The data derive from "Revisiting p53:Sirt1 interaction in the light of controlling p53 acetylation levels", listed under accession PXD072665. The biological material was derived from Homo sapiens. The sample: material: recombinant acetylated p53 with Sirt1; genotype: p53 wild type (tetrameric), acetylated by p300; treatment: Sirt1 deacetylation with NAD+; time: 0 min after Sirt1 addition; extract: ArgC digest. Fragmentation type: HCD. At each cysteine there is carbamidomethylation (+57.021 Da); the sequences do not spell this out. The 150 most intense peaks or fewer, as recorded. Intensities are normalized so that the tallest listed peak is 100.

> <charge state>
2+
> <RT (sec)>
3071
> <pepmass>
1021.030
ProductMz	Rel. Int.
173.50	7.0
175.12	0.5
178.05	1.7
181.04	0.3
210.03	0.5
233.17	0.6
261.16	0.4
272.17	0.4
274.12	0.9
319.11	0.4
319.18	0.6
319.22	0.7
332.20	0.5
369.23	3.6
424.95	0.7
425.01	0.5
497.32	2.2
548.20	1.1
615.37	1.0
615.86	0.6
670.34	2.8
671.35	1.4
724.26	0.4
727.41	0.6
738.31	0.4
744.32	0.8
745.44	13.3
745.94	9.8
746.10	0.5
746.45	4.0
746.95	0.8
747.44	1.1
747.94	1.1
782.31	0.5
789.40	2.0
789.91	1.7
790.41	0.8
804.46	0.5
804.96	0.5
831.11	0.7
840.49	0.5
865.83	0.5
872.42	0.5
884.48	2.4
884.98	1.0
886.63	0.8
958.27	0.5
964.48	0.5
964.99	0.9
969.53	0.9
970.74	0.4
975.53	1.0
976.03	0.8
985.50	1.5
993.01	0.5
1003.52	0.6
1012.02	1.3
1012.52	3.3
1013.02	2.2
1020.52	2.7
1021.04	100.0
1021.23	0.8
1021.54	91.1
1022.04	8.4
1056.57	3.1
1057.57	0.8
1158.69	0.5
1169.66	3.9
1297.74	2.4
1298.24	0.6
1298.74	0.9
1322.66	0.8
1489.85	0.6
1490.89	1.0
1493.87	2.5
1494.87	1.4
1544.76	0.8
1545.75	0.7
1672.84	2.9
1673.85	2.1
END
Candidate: LCCNPVKLSEITEKPPR 99%
Modifications: only the fixed ones
Bonds covered: 14 of 16
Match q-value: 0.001
Protein: NAD-dependent protein deacetylase sirtuin-1 (SIRT1, Q96EB6)
Species: Homo sapiens
Measured neutral mass: 2040.045 Da
Assignments: 175.12 [y1] | 272.17 [y2] | 369.23 [y3] | 497.32 [y4] | 727.41 [y6] | 840.49 [y7] | 969.53 [y8] | 1056.57 [y9] | 1169.66 [y10] | 1297.74 [y11] | 1493.87 [y13] | 804.46 [y14^2+] | 884.48 [y15^2+] | 964.48 [y16^2+] | 274.12 [b2] | 548.20 [b4] | 744.32 [b6] | 872.42 [b7] | 985.50 [b8] | 1544.76 [b13] | 1672.84 [b14] | 1012.02 [precursor-H2O^2+] | 1012.52 [precursor-NH3^2+] | 1021.04 [precursor^2+] | 804.96 [y14^2+ M+1] | 884.98 [y15^2+ M+1] | 964.99 [y16^2+ M+1] | 1013.02 [precursor-NH3^2+ M+1] | 1021.54 [precursor^2+ M+1] | 1022.04 [precursor^2+ M+2] | 1057.57 [y9 M+1] | 1298.74 [y11 M+1] | 1494.87 [y13 M+1] | 1673.85 [b14 M+1]